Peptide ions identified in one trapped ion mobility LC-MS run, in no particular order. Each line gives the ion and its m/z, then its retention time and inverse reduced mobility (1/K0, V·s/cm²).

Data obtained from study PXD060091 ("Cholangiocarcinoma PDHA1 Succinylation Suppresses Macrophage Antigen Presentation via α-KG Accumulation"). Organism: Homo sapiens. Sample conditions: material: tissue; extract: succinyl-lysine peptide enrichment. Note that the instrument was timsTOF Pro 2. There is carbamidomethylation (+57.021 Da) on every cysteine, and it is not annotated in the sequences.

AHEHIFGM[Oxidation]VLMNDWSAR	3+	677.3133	35.9	0.870
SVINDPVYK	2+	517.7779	19.4	0.849